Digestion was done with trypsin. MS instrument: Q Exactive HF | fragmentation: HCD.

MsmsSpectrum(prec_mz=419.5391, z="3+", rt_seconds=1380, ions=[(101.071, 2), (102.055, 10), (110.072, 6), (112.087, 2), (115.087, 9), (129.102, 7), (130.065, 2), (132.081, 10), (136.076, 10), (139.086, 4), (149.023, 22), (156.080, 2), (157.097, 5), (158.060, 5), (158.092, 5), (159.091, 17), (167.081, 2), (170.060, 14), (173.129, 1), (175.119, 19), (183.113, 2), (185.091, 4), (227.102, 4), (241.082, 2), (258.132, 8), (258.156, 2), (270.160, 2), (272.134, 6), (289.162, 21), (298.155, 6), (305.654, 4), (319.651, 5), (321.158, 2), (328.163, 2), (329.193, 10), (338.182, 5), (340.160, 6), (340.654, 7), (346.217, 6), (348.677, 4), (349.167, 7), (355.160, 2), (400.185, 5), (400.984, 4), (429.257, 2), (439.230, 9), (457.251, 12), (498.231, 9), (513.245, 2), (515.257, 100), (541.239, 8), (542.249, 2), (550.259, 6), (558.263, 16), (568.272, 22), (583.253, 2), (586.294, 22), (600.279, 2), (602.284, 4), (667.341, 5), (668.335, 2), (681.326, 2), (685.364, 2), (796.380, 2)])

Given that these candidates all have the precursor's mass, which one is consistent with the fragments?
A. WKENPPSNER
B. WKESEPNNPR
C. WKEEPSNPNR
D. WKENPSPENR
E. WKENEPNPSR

It is D, WKENPSPENR. How many b and y ions does each candidate match? 5 for A, 2 for B, 3 for C, 8 for D and 4 for E.

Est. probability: 99%
Interpreted peaks:
175.119  y1
289.162  y2
515.257  y4
258.132  y4²⁺
602.284  y5
158.092  b2²⁺
558.263  b4
328.163  b5²⁺
272.134  y2-NH3
498.231  y4-NH3
681.326  y6-H2O
298.155  b2-NH3
541.239  b4-NH3
319.651  b5-NH3²⁺
157.097  internal PS-CO
167.081  internal PS-H2O
185.091  internal PS
227.102  internal PE
102.055  imm E
112.087  imm R-NH3
159.091  imm W
Probable second peptide in the scan: RTAQEVETYR, charge 3, m/z 418.21; its peaks: b2 258.156, b3 329.193, y2 338.182, y3 439.230, b4 457.251, y4 568.272, b5 586.294, y5 667.341, b6 685.364, y6 796.380